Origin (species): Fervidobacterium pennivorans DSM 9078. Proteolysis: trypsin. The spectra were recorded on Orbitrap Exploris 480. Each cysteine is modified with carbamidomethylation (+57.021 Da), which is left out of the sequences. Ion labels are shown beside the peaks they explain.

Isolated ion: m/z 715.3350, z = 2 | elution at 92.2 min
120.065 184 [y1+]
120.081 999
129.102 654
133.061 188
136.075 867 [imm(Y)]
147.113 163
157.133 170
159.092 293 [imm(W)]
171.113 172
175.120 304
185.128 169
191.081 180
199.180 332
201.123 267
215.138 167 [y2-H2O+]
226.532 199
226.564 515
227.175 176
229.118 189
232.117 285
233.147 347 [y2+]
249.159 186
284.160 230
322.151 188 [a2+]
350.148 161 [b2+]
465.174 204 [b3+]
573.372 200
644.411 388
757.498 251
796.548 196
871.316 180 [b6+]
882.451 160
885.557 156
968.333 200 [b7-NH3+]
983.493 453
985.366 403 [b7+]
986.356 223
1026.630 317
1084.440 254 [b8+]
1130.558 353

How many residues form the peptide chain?
11 residues.

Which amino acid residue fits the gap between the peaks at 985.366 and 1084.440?
Observed difference: 99.074. Matching residue: valine (V). Residue mass: 99.068.

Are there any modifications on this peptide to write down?
None.

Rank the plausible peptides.
YWDYDQNVLIT (prob. 99%)

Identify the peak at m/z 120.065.
m/z 120.065 is labelled y1+, which refers to the last residue (T), charge 1+.

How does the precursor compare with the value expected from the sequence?
Computed m/z 715.3353, giving -0.5 ppm error.

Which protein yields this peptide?
Zn-dependent protease-like protein (Ferpe_1909, H9UEL5), residues 149 to 159.

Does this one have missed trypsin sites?
None present.